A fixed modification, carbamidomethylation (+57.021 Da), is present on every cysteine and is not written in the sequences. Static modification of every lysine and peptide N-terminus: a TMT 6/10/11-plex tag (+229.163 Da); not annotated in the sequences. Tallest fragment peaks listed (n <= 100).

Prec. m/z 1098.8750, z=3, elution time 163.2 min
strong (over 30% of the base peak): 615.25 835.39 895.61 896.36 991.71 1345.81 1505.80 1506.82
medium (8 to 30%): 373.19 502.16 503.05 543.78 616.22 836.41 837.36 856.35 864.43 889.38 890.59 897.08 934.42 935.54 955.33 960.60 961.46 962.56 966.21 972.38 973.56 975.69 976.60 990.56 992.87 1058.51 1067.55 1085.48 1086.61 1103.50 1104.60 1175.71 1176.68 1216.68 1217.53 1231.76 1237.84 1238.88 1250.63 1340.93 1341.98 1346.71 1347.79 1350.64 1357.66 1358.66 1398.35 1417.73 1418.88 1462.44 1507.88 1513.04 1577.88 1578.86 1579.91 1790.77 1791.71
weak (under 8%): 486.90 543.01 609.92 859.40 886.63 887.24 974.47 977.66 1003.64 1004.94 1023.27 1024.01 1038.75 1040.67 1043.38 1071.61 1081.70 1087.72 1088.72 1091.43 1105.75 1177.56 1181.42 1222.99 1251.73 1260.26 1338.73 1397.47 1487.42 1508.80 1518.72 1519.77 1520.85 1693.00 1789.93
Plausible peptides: {"EACEAVTILECPPM[+15.9949]VVCGVVGYIETPR": "firm, 98%"}
Modifications: oxidation on M14; Monoisotopic mass: 3293.6007 Da; Precursor mass error: +0.7 ppm; Matched intensity: 34%; Backbone bonds with an ion: 14 of 26; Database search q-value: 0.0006; Protein: 60S ribosomal protein L3 (PAPYR_9099, A0ABQ8UBZ4); Location: 69-95
Explained peaks:
373.19,y3
502.16,y4
615.25,y5
835.39,y7
934.42,y8
1250.63,y11
1693.00,y15
1789.93,y16
895.61,y16^2
975.69,y17^2
889.38,b6
990.56,b7
1103.50,b8
1216.68,b9
1345.81,b10
1505.80,b11
973.56,b15^2
1023.27,b16^2
1340.93,b22^2
1397.47,b23^2
972.38,b7-H2O
1085.48,b8-H2O
1217.53,b9 13C
1251.73,y11 13C
1346.71,b10 13C

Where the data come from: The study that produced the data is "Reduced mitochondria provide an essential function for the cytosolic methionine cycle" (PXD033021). Taxon: Paratrimastix pyriformis. Conditions of this sample: material: cells; tmt channels: differential centrifugation subcellular fractions (LOPIT). The protease used was trypsin. The instrument was Orbitrap Fusion, and the fragmentation method was CID. Fragment masses are of low resolution, good to about 0.5 m/z.